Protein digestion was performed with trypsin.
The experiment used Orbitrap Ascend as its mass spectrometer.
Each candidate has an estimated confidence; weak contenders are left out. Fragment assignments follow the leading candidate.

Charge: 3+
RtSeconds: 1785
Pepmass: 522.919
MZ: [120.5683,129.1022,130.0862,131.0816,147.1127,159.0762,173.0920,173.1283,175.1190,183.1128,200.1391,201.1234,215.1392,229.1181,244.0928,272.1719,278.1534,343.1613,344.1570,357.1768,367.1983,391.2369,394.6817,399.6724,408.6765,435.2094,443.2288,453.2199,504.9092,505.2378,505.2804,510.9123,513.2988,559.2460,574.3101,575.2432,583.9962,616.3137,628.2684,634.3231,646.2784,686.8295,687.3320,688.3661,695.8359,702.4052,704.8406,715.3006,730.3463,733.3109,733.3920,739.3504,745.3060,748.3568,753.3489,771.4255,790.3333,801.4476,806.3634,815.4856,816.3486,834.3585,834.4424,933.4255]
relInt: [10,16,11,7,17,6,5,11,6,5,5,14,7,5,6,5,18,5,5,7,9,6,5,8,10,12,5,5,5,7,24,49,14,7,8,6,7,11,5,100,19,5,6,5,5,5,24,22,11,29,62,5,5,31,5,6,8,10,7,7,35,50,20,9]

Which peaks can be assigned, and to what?
147.1127 (y1), 278.1534 (y2), 391.2369 (y3), 505.2804 (y4), 634.3231 (y5), 733.3920 (y6), 367.1983 (y6 2+), 834.4424 (y7), 704.8406 (y12 2+), 748.3568 (y13 2+), 159.0762 (b2), 559.2460 (b5), 646.2784 (b6), 733.3109 (b7), 834.3585 (b8), 933.4255 (b9), 129.1022 (y1-H2O), 130.0862 (y1-NH3), 616.3137 (y5-H2O), 695.8359 (y12-H2O 2+), 739.3504 (y13-H2O 2+), 628.2684 (b6-H2O), 715.3006 (b7-H2O), 816.3486 (b8-H2O), 408.6765 (b8-H2O 2+), 131.0816 (a2), 806.3634 (a8), 173.1283 (int. TV-CO), 183.1128 (int. TV-H2O), 201.1234 (int. TV), 229.1181 (int. VE), 244.0928 (int. EN), 343.1613 (int. VEN), 357.1768 (int. ENL)

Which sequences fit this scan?
#1 ASERDSSTVENLMK, high, 99%

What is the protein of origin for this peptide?
Condensin complex subunit 1 (dpy-28, Q9U2M1), residues 774 to 787.

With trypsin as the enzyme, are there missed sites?
The enzyme failed to cut after R4, giving a count of 1.